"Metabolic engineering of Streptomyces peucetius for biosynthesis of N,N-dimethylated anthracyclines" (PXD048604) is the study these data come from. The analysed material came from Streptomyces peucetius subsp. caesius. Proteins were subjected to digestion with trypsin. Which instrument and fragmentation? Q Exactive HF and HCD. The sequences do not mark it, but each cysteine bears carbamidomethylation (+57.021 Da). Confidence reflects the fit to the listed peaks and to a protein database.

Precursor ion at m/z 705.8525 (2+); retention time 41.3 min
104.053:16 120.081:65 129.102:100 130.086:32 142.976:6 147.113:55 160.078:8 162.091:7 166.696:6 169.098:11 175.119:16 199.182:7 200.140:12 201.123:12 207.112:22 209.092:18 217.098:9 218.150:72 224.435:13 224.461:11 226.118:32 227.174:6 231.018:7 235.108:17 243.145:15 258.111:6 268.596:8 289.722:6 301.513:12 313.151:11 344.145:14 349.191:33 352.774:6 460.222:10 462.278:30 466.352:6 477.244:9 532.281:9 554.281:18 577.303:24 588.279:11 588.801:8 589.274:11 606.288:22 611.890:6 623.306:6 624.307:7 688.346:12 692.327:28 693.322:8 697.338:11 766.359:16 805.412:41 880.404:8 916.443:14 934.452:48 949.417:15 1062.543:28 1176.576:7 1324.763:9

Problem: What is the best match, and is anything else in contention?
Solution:
* FSNKEIDDLMAK, 0.99

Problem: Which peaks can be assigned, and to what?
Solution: 147.113 is y1, 218.150 is y2, 349.191 is y3, 462.278 is y4, 577.303 is y5, 692.327 is y6, 805.412 is y7, 934.452 is y8, 1062.543 is y9, 1176.576 is y10, 588.801 is y10++, 235.108 is b2, 477.244 is b4, 606.288 is b5, 949.417 is b8, 129.102 is y1-H2O, 130.086 is y1-NH3, 200.140 is y2-H2O, 201.123 is y2-NH3, 916.443 is y8-H2O, 623.306 is y11-H2O++, 217.098 is b2-H2O, 460.222 is b4-NH3, 588.279 is b5-H2O, 207.112 is a2, 697.338 is precursor-NH3++, 243.145 is int. NK, 344.145 is int. IDD, 104.053 is M immonium, 120.081 is F immonium